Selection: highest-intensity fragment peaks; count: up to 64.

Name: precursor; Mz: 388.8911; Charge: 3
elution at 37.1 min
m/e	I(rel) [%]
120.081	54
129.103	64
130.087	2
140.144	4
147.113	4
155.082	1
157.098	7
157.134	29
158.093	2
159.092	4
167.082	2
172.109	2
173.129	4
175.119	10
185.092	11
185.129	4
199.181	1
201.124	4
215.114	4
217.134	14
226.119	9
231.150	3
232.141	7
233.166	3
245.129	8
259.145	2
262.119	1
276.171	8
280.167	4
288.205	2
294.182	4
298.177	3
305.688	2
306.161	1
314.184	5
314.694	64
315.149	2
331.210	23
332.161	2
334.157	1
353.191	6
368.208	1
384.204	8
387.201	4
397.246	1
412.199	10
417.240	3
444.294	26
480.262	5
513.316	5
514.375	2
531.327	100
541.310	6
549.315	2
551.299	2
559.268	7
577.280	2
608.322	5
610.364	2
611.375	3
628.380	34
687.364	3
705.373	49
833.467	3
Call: ALFKPGAWFK - 0.99
Modifications: none
Molecular formula: C60H85N13O11
Monoisotopic mass: 1163.6492 Da
Explained intensity: 41%
Bonds covered: 8 of 9
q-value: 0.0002
Taxon: Homo sapiens
Fragment matches: 120.081 [imm. F], 129.103 [y1-H2O], 130.087 [y1-NH3], 147.113 [y1], 157.134 [a2], 159.092 [imm. W], 185.129 [b2], 226.119 [internal PGA], 276.171 [y2-H2O], 294.182 [y2], 314.184 [b3-H2O], 315.149 [internal GAW], 353.191 [y6^2], 412.199 [internal PGAW], 417.240 [y7^2], 480.262 [y3], 551.299 [y4], 559.268 [internal PGAWF], 608.322 [y5], 705.373 [y6], 833.467 [y7]

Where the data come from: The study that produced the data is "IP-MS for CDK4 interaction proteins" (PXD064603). Source organism: Homo sapiens. Flag immunoprecipitation-mass spectrometry was used to find proteins that interact with CDK4, seeking deubiquitinases that control CDK4 stability. HEK-293T cells were transfected with Flag-tagged CDK4 or an empty Flag vector and the anti-Flag pull-downs were compared. Conditions of this sample: strain: HEK-293T; material: cells; genotype: Flag-CDK4 overexpression; treatment: anti-Flag immunoprecipitation; time: 48 h after transfection; extract: Flag M2-agarose pull-down, SDS-PAGE. Protease: trypsin. The measurements used Orbitrap Fusion Lumos as the mass spectrometer and HCD for fragmentation.